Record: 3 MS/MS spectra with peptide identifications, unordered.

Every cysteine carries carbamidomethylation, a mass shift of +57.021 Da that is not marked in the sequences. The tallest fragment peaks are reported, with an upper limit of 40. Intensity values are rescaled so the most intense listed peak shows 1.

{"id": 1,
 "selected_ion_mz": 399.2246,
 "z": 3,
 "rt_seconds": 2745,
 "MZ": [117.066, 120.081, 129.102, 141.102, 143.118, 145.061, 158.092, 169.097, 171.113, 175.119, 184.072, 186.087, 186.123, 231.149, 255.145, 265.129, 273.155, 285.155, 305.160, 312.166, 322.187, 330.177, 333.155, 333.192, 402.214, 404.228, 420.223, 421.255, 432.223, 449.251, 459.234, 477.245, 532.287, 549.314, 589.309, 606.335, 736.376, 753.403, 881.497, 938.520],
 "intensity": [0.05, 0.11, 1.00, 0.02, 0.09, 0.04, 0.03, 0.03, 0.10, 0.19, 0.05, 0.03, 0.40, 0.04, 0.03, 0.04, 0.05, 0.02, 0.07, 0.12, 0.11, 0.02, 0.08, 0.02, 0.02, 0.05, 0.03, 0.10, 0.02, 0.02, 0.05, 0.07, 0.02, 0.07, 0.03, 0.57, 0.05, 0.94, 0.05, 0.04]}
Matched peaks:
175.119 y1
322.187 y2
421.255 y3
549.314 y4
606.335 y5
753.403 y6
881.497 y7
938.520 y8
171.113 b2
158.092 y1-NH3
305.160 y2-NH3
404.228 y3-NH3
532.287 y4-NH3
589.309 y5-NH3
736.376 y6-NH3
143.118 a2
117.066 internal GS-CO
145.061 internal GS
186.087 internal GQ
186.123 internal GK
255.145 internal SGK-H2O
273.155 internal SGK
285.155 internal GQV
330.177 internal GSGK
333.155 internal FGQ
333.192 internal GKF
420.223 internal SGKF
432.223 internal FGQV
120.081 F immonium
Peptide call: LGSGKFGQVFR
Chance of being right: 0.99
Bond coverage: 9 of 10 | Order taken from the database: L1-G2

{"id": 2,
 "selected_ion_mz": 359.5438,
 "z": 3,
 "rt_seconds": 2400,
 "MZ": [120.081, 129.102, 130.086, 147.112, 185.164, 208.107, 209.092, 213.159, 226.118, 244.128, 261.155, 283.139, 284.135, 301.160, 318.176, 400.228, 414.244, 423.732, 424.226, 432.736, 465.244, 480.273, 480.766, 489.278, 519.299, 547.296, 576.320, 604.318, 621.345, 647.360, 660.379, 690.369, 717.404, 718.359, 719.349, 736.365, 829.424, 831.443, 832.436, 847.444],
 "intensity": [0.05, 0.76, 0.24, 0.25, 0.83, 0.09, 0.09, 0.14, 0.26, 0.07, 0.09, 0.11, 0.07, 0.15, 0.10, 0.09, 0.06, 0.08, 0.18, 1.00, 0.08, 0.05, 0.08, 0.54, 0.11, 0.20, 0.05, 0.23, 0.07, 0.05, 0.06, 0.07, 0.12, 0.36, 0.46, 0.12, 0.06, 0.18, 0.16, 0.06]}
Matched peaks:
147.112 y1
261.155 y2
318.176 y3
465.244 y4
432.736 y8^2
489.278 y9^2
213.159 b2
129.102 y1-H2O
130.086 y1-NH3
244.128 y2-NH3
847.444 y8-NH3
423.732 y8-H2O^2
424.226 y8-NH3^2
480.273 y9-H2O^2
480.766 y9-NH3^2
400.228 b8-NH3^2
185.164 a2
301.160 internal GSR
414.244 internal LGSR
120.081 F immonium
Peptide call: VLGSRVFGNK
Chance of being right: 0.98
Bond coverage: 6 of 9 | Order taken from the database: G3-V6

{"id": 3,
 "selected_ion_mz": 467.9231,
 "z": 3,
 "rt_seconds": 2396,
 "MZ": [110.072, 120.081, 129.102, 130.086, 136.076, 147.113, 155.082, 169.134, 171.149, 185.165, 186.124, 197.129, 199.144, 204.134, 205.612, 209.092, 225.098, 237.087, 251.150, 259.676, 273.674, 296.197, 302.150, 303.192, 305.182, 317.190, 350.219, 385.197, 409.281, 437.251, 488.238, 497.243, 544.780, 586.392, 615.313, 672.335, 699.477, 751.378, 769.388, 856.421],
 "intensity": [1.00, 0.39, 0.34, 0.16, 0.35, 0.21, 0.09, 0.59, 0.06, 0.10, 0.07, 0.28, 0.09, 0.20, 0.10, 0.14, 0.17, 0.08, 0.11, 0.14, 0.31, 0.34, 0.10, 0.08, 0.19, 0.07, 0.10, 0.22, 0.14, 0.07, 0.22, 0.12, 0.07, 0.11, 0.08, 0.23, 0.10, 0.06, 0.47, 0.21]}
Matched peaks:
147.113 y1
204.134 y2
305.182 y3
615.313 y5
672.335 y6
769.388 y7
385.197 y7^2
856.421 y8
497.243 y9^2
197.129 b2
296.197 b3
409.281 b4
273.674 b5^2
317.190 b6^2
129.102 y1-H2O
130.086 y1-NH3
186.124 y2-H2O
751.378 y7-H2O
488.238 y9-H2O^2
544.780 y10-H2O^2
169.134 a2
155.082 internal PG
171.149 internal VV-CO
199.144 internal VV
225.098 internal HS
251.150 internal IH
302.150 internal PGF
350.219 internal VIH
437.251 internal VIHS
110.072 H immonium
120.081 F immonium
136.076 Y immonium
Peptide call: PVVIHSPGFYTGK
Chance of being right: 0.99
Bond coverage: 10 of 12 | Order taken from the database: P1-V2, F9-Y10

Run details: Source organism: Homo sapiens. The proteins were cleaved with trypsin. Ion dissociation was performed by HCD.